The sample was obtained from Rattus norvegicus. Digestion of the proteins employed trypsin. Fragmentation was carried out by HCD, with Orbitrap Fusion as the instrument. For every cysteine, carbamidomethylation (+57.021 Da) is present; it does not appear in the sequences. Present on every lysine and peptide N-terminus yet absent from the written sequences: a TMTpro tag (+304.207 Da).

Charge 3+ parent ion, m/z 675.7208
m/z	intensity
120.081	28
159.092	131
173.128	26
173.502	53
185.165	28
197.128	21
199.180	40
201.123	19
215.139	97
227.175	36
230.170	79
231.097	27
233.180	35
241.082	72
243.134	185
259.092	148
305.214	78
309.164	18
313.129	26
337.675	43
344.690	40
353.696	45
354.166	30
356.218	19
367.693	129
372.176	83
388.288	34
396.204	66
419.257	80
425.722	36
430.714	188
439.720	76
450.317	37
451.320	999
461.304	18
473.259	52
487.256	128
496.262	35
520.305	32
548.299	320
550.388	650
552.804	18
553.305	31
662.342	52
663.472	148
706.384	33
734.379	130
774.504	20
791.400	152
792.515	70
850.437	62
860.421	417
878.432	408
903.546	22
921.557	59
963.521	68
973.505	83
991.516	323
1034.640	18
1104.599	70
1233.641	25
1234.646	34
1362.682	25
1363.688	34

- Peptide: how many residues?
  It has 12 residues.

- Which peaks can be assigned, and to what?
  {"immonium W": 159.092, "SL-CO internal": 173.128, "LL-CO internal": 199.180, "SL internal": 201.123, "LE-CO internal": 215.139, "LL internal": 227.175, "EE-CO internal": 231.097, "EE-H2O internal": 241.082, "LE internal": 243.134, "EE internal": 259.092, "whole tag": 305.214, "LEE-H2O internal": 354.166, "LLE internal": 356.218, "LEE internal": 372.176, "b1": 419.257, "y1": 451.320, "a2": 520.305, "b2": 548.299, "y2": 550.388, "y3": 663.472, "a3": 706.384, "b3": 734.379, "y4-H2O": 774.504, "b4": 791.400, "y4": 792.515, "a5": 850.437, "b5-H2O": 860.421, "b5": 878.432, "y5-H2O": 903.546, "y5": 921.557, "a6": 963.521, "b6-H2O": 973.505, "b6": 991.516, "y6": 1034.640, "b7": 1104.599, "b8": 1233.641, "b8 iso1": 1234.646, "b9": 1362.682, "b9 iso1": 1363.688}

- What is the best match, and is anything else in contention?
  {"NEWGSLLEELVK": "near certain"}

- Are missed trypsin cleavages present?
  Count: 0.

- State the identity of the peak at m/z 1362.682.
  Assignment for m/z 1362.682: b9, i.e. the first 9 residues (NEWGSLLEE), charge 1+.